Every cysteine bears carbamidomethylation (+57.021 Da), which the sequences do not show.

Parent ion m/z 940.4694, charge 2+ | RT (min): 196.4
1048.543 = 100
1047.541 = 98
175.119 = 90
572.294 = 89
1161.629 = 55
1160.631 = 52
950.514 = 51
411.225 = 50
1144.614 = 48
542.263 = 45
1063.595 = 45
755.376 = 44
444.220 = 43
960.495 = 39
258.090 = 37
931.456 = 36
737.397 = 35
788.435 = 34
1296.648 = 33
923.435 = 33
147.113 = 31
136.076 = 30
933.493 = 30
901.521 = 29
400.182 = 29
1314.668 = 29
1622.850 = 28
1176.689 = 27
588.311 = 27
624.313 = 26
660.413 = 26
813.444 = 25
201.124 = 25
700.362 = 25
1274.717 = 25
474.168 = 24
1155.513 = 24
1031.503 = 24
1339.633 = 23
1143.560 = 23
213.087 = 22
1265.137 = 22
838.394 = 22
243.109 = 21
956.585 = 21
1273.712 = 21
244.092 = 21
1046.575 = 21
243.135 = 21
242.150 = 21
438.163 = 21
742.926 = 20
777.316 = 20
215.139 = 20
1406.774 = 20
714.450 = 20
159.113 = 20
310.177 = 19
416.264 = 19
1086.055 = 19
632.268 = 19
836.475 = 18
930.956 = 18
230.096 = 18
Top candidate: PCSETELLNVINATYR
Match confidence: 0.99
Elemental formula: C80H130N22O28S | Theoretical neutral mass: 1878.9146 Da | Explained intensity: 27% | Backbone bonds with an ion: 9 of 15 | Order not fixed by the main ion series: P1-C2, S3-E4, T5-E6, N12-Y15
Annotation: 175.119 [y1], 624.313 [y5], 737.397 [y6], 836.475 [y7], 950.514 [y8], 1063.595 [y9], 1176.689 [y10], 1406.774 [y12], 1622.850 [y14], 258.090 [b2], 474.168 [b4], 1143.560 [b10], 933.493 [y8-NH3], 1046.575 [y9-NH3], 230.096 [a2], 931.456 [parent-H2O^2], 136.076 [imm. Y]

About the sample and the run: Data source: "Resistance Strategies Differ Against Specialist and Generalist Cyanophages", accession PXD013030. Sample conditions: organism: Synechococcus; treatment: cyanophage infection. The peptides result from digestion with trypsin. Recorded with HCD fragmentation (instrument: Q Exactive).